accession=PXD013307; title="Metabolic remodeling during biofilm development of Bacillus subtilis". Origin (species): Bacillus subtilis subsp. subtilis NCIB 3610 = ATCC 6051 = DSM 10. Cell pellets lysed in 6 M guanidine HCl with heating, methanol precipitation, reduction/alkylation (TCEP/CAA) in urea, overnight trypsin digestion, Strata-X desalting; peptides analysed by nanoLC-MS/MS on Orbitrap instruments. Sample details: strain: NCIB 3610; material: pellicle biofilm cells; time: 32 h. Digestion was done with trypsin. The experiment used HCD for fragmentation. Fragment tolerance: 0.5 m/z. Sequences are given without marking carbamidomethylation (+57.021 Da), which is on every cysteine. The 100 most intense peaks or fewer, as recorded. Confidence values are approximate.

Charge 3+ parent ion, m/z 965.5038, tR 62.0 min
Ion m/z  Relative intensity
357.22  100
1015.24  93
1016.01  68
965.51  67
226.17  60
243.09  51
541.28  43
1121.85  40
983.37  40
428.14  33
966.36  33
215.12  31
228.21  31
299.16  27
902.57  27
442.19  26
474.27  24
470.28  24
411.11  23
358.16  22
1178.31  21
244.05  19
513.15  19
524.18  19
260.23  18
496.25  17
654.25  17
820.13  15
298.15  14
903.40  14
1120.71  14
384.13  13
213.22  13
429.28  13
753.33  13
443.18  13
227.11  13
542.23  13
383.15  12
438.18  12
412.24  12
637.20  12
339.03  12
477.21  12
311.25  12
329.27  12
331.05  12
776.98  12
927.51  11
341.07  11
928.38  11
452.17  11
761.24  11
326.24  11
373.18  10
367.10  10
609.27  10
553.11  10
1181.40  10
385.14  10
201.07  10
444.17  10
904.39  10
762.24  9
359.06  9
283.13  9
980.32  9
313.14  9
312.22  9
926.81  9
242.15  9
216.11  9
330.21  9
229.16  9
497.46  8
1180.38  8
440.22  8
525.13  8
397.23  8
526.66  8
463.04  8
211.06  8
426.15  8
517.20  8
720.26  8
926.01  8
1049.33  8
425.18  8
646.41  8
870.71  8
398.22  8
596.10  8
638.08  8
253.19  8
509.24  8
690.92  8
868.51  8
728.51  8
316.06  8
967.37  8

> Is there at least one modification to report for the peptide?
Yes, the following: oxidation on M13.

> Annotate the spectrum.
ion	m/z
y2	260.23
y3	373.18
y4	474.27
y15(2+)	902.57
y17(2+)	1015.24
b2	243.09
b3	357.22
b4	470.28
b5	541.28
y2-H2O	242.15
a2	215.12
b3 iso1	358.16
b5 iso1	542.23

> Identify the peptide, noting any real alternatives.
LENIAIPDPKPAM(ox)FYEAEEFVTLIK
Match probability: 99%

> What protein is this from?
scyllo-inositol 2-dehydrogenase (NADP(+)) IolU (iolU, O05265), residues 267 to 291.

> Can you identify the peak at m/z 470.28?
The ion b4 gives the peak at m/z 470.28; it corresponds to the first 4 residues (LENI), charge 1+.

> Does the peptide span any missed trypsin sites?
None were missed.

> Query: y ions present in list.
y2, y3, y4, y15 and y17.